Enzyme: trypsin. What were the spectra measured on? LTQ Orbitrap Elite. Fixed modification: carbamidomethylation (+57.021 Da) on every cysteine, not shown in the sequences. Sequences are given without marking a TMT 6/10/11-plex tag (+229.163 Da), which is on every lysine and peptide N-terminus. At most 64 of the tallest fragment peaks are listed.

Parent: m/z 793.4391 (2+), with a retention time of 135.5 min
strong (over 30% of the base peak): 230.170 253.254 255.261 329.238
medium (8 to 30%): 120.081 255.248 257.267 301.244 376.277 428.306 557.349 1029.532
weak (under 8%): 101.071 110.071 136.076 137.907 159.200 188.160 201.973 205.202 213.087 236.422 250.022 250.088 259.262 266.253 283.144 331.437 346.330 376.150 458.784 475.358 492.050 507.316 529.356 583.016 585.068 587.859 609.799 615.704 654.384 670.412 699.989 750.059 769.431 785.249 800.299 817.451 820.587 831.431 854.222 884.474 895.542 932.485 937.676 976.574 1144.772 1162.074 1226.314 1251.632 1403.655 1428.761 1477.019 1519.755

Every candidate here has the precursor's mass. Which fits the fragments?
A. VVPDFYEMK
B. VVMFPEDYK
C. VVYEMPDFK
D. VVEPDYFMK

Candidate D, VVEPDYFMK. How many b and y ions match? 4 for A, 3 for B, 3 for C and 10 for D.

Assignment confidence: very high, 99%
Assigned peaks: 230.170: tag ion, 329.238: b1, 301.244: a1, 557.349: b3, 428.306: b2, 376.277: y1, 1029.532: y6, 120.081: Imm-F, 817.451: y4, 507.316: y2, 932.485: b6, 654.384: y3, 769.431: b5, 376.150: internal-PDY, 136.076: Imm-Y, 529.356: a3